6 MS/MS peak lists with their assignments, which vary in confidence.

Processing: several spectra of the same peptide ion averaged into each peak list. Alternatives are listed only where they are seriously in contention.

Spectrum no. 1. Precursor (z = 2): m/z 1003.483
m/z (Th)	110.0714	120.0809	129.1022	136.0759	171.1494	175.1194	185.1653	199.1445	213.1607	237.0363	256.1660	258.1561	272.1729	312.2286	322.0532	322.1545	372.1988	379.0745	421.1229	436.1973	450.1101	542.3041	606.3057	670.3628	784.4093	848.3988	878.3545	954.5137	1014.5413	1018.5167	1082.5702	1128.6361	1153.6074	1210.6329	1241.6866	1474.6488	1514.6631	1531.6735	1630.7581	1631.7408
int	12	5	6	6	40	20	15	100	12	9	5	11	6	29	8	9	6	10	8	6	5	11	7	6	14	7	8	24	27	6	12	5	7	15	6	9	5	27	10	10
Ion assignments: {"110.0714": "Imm-H", "175.1194": "y1", "1014.5413": "y8", "1241.6866": "y10"}
Plausible peptides: {"E(-18.01)LC(+57.02)QN(+0.98)HNIPVELIQC(+57.02)R": "tentative, 55%", "E(-18.01)LC(+57.02)QNHN(+0.98)IPVELIQC(+57.02)R": "doubtful, 5%"}
The doubt is over which residue is modified.

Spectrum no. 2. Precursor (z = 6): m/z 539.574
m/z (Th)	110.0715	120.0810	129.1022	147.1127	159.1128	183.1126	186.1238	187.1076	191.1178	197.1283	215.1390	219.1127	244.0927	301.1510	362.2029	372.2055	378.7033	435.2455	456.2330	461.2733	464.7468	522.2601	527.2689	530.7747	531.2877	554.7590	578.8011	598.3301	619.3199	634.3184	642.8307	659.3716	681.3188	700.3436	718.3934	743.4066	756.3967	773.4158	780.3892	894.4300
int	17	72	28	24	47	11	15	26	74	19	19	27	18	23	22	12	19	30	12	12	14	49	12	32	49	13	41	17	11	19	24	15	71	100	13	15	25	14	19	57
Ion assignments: {"110.0715": "Imm-H", "197.1283": "a2", "456.2330": "y4", "522.2601": "y16^3+", "527.2689": "y5", "554.7590": "y10^2+"}
Plausible peptides: {"E(-18.01)ILNTDSM(+15.99)HYHGSNAGN(+0.98)GGAVHSDEIASHGR": "tentative, 40%", "E(-18.01)ILNTDSM(+15.99)HYHGSN(+0.98)AGNGGAVHSDEIASHGR": "doubtful, 10%", "E(-18.01)ILN(+0.98)TDSM(+15.99)HYHGSNAGNGGAVHSDEIASHGR": "doubtful, 10%"}
The doubt is over which residue is modified.

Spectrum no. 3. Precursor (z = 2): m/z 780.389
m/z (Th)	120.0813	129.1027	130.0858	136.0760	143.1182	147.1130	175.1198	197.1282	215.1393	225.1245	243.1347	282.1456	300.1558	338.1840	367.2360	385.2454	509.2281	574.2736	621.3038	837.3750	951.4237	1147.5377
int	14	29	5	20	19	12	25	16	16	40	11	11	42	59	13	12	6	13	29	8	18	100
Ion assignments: {"136.0760": "Imm-Y", "175.1198": "y1", "197.1282": "internal-PV", "215.1393": "a2", "225.1245": "b2-H2O", "243.1347": "b2", "282.1456": "b3-H2O", "300.1558": "b3", "338.1840": "y2", "367.2360": "internal-GIPV", "574.2736": "y10^2+", "621.3038": "y5", "837.3750": "y7", "951.4237": "y8", "1147.5377": "y10"}
Plausible peptides: {"ELGIPVNSEPADYR": "confident, 99%"}

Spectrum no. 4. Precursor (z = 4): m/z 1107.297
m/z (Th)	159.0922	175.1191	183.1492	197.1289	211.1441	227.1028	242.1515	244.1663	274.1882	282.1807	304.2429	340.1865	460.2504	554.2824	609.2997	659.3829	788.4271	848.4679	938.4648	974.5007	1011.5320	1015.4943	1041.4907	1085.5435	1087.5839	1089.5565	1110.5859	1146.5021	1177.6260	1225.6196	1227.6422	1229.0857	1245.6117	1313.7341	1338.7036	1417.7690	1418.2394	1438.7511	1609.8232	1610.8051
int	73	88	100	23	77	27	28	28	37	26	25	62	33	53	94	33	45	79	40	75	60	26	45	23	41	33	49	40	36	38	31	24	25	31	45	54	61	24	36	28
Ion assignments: {"159.0922": "Imm-W", "175.1191": "y1", "274.1882": "y2", "659.3829": "y6", "788.4271": "y7", "974.5007": "y8", "1087.5839": "y9", "1146.5021": "b10", "1177.6260": "y20^2+", "1313.7341": "y11", "1418.2394": "y25^2+"}
Plausible peptides: {"EFGINHDADFLAM(+15.99)NPN(+0.98)GLVPLLRDDESDLILWESNAIVR": "leaning, 75%", "EFGINHDADFLAM(+15.99)N(+0.98)PNGLVPLLRDDESDLILWESNAIVR": "doubtful, 10%"}
The doubt is over which residue is modified.

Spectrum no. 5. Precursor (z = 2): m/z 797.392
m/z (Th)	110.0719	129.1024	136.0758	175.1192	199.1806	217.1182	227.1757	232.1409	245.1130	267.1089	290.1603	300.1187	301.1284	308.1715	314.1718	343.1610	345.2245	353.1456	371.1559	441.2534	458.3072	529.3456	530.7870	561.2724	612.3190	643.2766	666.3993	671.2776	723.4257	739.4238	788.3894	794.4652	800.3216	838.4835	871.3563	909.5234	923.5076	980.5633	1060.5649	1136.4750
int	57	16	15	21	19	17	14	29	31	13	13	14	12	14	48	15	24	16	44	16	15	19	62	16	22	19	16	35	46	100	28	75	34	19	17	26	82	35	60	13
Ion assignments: {"110.0719": "Imm-H", "136.0758": "Imm-Y", "175.1192": "y1", "199.1806": "internal-II-CO", "227.1757": "internal-II", "232.1409": "y2", "267.1089": "internal-HE", "300.1187": "b3", "301.1284": "internal-YH", "343.1610": "a4", "345.2245": "y3", "353.1456": "b4-H2O", "371.1559": "b4", "458.3072": "y4", "529.3456": "y5", "530.7870": "y10^2+", "612.3190": "y11^2+", "643.2766": "a6", "666.3993": "y6", "671.2776": "b6", "723.4257": "y7", "788.3894": "precursor-H2O^2+", "794.4652": "y8", "800.3216": "b7", "871.3563": "b8", "923.5076": "y9", "1060.5649": "y10", "1136.4750": "b11"}
Plausible peptides: {"E(-18.01)STAYHEAGHAIIGR": "confident, 99%"}

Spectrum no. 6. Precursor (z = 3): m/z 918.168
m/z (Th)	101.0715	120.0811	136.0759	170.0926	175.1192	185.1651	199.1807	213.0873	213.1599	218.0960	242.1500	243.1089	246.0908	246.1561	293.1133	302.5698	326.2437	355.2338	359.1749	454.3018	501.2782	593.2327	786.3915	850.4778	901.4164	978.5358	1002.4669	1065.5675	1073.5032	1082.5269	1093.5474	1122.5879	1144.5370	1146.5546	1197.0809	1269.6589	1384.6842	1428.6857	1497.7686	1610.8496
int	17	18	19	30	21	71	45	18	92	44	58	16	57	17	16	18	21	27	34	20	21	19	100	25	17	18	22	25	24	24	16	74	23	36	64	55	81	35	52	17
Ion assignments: {"101.0715": "Imm-Q", "120.0811": "Imm-F", "136.0759": "Imm-Y", "175.1192": "y1", "246.1561": "y2", "850.4778": "y7", "978.5358": "y8", "1065.5675": "y9", "1122.5879": "y10", "1269.6589": "y11", "1384.6842": "y12", "1497.7686": "y13", "1610.8496": "y14"}
Plausible peptides: {"EN(+0.98)IHKHRILILDFGSQYTQLVAR": "fairly confident, 90%"}

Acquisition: Species: Escherichia coli. Fragmentation technique: HCD.